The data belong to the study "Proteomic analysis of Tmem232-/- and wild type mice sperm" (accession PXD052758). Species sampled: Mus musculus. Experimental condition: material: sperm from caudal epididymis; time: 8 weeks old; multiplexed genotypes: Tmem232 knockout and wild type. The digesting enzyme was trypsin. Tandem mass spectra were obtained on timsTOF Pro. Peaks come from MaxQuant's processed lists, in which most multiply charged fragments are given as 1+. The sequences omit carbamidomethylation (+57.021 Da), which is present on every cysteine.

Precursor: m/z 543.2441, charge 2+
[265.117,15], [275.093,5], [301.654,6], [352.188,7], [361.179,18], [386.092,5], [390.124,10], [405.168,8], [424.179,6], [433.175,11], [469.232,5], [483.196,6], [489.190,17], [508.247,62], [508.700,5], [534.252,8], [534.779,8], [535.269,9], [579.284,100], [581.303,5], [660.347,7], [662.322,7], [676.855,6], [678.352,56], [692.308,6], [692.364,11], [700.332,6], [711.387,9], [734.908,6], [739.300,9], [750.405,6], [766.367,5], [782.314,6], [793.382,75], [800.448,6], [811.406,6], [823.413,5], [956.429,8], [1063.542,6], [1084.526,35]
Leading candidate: EYDVAFGER (firm, 99%)
Elemental formula: C48H68N12O17
Theoretical neutral mass: 1084.4825 Da
Precursor mass error: -8.2 ppm
Backbone bonds with an ion: 6 of 8
Organism: Mus musculus
Specificity: one end was not made by the enzyme
Residues the ladder does not order: G7-R9
Peak annotations: 265.117 is a(2), 361.179 is y(3), 390.124 is b(3)-H2O, 489.190 is b(4)-H2O, 508.247 is y(4), 579.284 is y(5), 660.347 is y(6)-H2O, 678.352 is y(6), 793.382 is y(7), 956.429 is y(8)